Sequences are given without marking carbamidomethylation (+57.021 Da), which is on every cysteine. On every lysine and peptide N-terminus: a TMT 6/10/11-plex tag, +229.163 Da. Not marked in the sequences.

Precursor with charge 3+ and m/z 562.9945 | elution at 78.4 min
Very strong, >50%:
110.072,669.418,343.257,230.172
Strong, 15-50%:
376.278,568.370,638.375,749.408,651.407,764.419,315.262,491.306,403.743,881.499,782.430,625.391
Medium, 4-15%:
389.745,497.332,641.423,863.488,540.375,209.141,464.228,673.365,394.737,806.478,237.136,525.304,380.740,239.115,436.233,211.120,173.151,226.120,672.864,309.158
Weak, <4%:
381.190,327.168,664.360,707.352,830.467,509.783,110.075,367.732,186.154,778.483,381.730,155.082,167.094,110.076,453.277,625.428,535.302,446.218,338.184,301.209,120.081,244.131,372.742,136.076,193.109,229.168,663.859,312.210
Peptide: unassigned
Observed mass: 1685.962 Da

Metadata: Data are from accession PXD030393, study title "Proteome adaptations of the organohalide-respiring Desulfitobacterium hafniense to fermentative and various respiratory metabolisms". The biological source of the sample is Desulfitobacterium hafniense DCB-2. Experimental condition: strain: DCB-2; material: cells; extract: OFF-Gel peptide fraction; fraction: 09. The proteins underwent trypsin digestion. The fragmentation method was HCD, and the measurements were made on Orbitrap Fusion Lumos.